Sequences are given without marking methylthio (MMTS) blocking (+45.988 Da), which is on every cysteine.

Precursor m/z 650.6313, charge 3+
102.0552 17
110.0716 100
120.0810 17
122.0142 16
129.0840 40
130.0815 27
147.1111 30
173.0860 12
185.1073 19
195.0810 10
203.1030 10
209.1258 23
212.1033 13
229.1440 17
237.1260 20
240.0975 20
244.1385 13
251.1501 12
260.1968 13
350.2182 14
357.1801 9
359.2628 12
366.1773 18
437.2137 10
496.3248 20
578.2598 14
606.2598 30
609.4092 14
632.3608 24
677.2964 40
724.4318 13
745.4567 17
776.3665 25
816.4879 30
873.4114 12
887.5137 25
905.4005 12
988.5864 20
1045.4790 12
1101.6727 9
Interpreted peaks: 147.1111 -> y1; 260.1968 -> y2; 359.2628 -> y3; 496.3248 -> y4; 609.4092 -> y5; 724.4318 -> y6; 437.2137 -> y7(2+); 1045.4790 -> y9; 240.0975 -> b2; 606.2598 -> b5; 677.2964 -> b6; 776.3665 -> b7; 905.4005 -> b8; 212.1033 -> a2; 251.1501 -> internal-IH; 350.2182 -> internal-IHV; 366.1773 -> internal-DIH; 102.0552 -> imm(E); 110.0716 -> imm(H)
Plausible peptides:
* [-17.0265]-QQTQHAVEGDCDIHVLK, near certain
Modified residues: cyclisation to pyroglutamate on the N-terminus
Chemical formula: C81H128N24O28S2
Monoisotopic mass: 1948.8771 Da
Intensity explained: 53%
Bond coverage: 12 of 16
Protein match: Alpha-2-HS-glycoprotein (AHSG, P12763)
Location: 104-120
Species: Bos taurus
Order taken from the database: Q1-Q2, T3-H5, G9-D10

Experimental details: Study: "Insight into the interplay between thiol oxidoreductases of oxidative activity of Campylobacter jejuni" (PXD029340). This sample is of Campylobacter jejuni subsp. jejuni 81116 origin. The sample: strain: 81116; genome: CP000814; material: cells; extract: periplasmic proteins (osmotic shock, TCA precipitation); medium: BHI with 5% fetal bovine serum; time: 16-18 h; setting: microaerobic, 37 °C. Proteolysis: trypsin. Spectrometer: Q Exactive.